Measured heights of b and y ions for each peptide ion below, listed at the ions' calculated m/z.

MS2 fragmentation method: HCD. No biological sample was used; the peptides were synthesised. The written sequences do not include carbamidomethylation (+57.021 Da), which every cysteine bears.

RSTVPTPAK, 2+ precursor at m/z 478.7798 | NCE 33
147.113 573 y1
218.150 145 y2
315.203 641 y3
321.682 58 b6++
416.250 104 y4
444.257 320 b4
513.303 77 y5
642.357 999 b6
810.447 294 b8

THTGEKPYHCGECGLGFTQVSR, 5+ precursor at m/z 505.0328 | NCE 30
175.119 244 y1
181.113 32 y3++
239.114 462 b2
262.151 426 y2
295.666 140 y5++
340.162 97 b3
361.219 999 y3
454.253 48 y8++
466.535 92 b12+++
489.278 749 y4
519.878 70 b13+++
538.886 204 b14+++
590.326 369 y5
595.587 87 b16+++
654.321 68 b6
699.299 130 b12++
779.314 62 b13++
794.416 90 y7
807.825 630 b14++
864.367 72 b15++
892.878 366 b16++

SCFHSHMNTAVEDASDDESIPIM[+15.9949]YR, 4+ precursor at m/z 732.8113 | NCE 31
175.119 82 y1
248.070 28 b2
338.182 35 y2
348.181 349 y5++
485.218 80 y3
501.189 41 b8++
532.197 18 b4
551.713 83 b9++
587.232 162 b10++
598.302 75 y4
636.766 176 b11++
695.354 999 y5
701.287 68 b12++
756.288 29 b6
758.801 295 b13++
794.319 132 b14++
808.439 49 y6
837.835 49 b15++
887.329 35 b7
895.471 47 y7
952.862 74 b17++
1017.384 32 b18++
1024.513 26 y8
1060.900 24 b19++
1102.419 18 b9
1173.456 52 b10
1272.525 84 b11
1401.567 31 b12
1516.594 15 b13
1587.631 16 b14

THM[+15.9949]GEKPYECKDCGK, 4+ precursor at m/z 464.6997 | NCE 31
147.113 163 y1
204.134 117 y2
222.089 109 b4++
239.114 634 b2
304.147 70 y5++
364.165 385 y3
384.162 388 y6++
386.164 461 y9+++
399.184 24 b7++
428.862 38 y10+++
443.171 46 b4
479.192 399 y4
480.716 44 b8++
490.883 95 y12+++
498.211 47 b12+++
530.215 291 y8++
539.895 197 y13+++
572.213 231 b5
578.742 999 y9++
585.581 214 y14+++
607.287 130 y5
625.252 39 b10++
642.789 88 y10++
700.308 69 b6
707.310 22 y11++
735.821 45 y12++
767.317 120 y6
809.339 23 y13++
896.360 132 y7
1059.423 93 y8
1156.476 24 y9

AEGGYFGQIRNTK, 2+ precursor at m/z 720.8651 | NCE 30
147.113 91 y1
201.087 274 b2
248.160 70 y2
258.108 81 b3
315.130 145 b4
362.203 65 y3
408.738 22 y7++
478.193 114 b5
482.272 168 y8++
518.305 248 y4
540.267 4 b10++
563.804 144 y9++
592.315 183 y10++
620.825 999 y11++
625.262 47 b6
631.389 180 y5
647.812 24 b12++
682.283 6 b7
685.347 257 y12++
759.447 124 y6
810.342 37 b8
816.469 846 y7
923.426 27 b9
963.537 793 y8
1079.527 54 b10
1126.600 133 y9
1183.622 72 y10
1193.570 54 b11
1240.643 360 y11
1294.617 55 b12
1369.686 8 y12

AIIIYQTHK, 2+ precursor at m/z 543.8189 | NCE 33
147.113 579 y1
185.128 628 b2
284.172 268 y2
298.213 325 b3
338.674 51 y5++
385.219 326 y3
395.216 67 y6++
451.758 155 y7++
513.278 187 y4
676.341 999 y5
789.425 917 y6
902.509 749 y7